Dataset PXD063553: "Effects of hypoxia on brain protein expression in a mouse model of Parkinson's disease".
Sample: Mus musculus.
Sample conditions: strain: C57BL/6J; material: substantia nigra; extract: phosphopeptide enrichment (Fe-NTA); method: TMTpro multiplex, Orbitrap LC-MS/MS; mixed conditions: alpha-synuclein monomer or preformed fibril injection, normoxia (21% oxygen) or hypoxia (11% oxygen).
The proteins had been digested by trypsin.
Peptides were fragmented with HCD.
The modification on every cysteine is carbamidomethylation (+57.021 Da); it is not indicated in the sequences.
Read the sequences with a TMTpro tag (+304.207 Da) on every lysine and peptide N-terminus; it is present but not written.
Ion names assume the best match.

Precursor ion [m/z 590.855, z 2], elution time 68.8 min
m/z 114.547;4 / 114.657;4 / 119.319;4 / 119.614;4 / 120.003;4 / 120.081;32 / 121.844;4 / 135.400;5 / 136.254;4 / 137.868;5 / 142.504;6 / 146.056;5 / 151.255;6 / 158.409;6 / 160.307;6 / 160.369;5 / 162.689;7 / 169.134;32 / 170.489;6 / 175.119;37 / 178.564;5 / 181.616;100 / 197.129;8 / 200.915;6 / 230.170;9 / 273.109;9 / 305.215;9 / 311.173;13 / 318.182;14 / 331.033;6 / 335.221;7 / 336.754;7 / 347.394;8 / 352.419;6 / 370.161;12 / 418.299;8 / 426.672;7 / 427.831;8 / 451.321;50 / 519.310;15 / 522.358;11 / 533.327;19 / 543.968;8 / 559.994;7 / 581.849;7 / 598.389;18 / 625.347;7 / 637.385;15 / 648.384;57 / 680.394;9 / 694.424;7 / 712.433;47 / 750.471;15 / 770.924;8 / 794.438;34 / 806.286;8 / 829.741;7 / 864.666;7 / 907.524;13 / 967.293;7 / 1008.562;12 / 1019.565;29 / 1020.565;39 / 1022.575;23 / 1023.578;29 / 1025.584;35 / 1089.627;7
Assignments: 175.119 -> y(1), 648.384 -> y(5), 418.299 -> b(1), 533.327 -> b(2), 680.394 -> b(3), 794.438 -> b(4), 907.524 -> b(5), 581.849 -> precursor-H2O 2+, 120.081 -> imm(F), 305.215 -> whole tag
Sequence: LDFNLVR
Confidence in the match: confident, 99%
Modified residues: only the fixed ones | Molecular formula: C48[13C]7H90N12[15N]2O14 | Matched intensity: 23% | Bond coverage: 6 of 6 | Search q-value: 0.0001 | Protein match: Bifunctional purine biosynthesis protein ATIC (Atic, Q9CWJ9) | Protein's organism: Mus musculus | Precursor neutral mass: 1179.695 Da | Order not fixed by the main ion series: none